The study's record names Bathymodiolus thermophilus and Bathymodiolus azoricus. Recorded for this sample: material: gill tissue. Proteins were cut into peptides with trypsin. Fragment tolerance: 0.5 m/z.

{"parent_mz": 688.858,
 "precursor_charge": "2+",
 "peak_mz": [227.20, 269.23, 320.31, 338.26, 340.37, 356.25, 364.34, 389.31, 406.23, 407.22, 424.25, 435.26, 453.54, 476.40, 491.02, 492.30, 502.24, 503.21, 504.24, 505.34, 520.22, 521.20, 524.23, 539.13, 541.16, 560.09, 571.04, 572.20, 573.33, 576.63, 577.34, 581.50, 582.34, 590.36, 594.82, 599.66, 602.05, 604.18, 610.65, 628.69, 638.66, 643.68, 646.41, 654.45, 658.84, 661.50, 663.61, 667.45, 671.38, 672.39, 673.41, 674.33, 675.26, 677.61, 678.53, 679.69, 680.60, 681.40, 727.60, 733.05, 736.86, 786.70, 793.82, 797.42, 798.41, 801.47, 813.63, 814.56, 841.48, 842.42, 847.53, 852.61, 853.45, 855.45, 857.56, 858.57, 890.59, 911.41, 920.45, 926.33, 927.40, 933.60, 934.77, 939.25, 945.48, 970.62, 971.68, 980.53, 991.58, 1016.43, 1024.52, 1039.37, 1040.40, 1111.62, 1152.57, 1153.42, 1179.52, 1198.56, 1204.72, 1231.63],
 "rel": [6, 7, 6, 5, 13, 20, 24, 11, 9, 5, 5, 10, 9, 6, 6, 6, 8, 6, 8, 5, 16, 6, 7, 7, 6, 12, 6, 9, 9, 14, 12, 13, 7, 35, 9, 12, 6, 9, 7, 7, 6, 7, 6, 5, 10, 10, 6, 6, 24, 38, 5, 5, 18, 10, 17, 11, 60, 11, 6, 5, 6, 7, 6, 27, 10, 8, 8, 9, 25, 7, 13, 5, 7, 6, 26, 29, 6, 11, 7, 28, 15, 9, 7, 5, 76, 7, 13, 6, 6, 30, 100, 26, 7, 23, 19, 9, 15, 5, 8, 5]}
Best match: DGSM[+15.9949]IGLNAEILK (prob. 0.99)
PTMs: oxidation on M4; Chemical formula: C58H101N15O21S; Calculated monoisotopic mass: 1375.7017 Da; Bonds covered: 5 of 12
Fragment annotation:
| m/z | ion |
|---|---|
| 672.39 | b7-H2O |
| 857.56 | y8 |
| 356.25 | y3-NH3 |
| 520.22 | b5 |
| 577.34 | b6 |
| 389.31 | b4-H2O |
| 573.33 | y5 |
| 1204.72 | y11 |
| 970.62 | y9 |
| 492.30 | a5 |
| 521.20 | b5 iso1 |
| 673.41 | b7-H2O iso1 |